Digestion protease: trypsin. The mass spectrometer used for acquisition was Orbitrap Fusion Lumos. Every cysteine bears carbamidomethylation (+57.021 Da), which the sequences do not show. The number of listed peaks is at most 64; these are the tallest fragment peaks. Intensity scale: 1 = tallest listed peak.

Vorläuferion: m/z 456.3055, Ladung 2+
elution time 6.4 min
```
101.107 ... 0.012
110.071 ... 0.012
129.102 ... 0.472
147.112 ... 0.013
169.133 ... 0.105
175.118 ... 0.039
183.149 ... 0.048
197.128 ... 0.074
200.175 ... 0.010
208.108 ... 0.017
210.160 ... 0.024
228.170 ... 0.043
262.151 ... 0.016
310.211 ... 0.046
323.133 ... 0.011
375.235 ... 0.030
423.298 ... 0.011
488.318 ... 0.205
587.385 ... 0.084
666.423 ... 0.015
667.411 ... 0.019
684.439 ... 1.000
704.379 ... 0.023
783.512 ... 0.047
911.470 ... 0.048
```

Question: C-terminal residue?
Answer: It is arginine (R).

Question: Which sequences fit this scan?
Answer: {"KVPVLLSR": 0.99}

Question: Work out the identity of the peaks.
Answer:
a1	101.107
internal VP-28	169.133
y1	175.118
internal VP	197.128
a2	200.175
b2-18	210.160
b2	228.170
y2	262.151
internal PVL	310.211
y3	375.235
internal PVLL	423.298
y4	488.318
y5	587.385
y6-18	666.423
y6-17	667.411
y6	684.439
y7	783.512

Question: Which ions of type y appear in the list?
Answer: y1, y2, y3, y4, y5, y6 and y7.

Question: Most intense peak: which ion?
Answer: Peak at m/z 684.439, assigned y6: the last 6 residues (PVLLSR), charge 1+.

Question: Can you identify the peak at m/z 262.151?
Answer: m/z 262.151 is identified as y2, representing the last 2 residues (SR), charge 1+.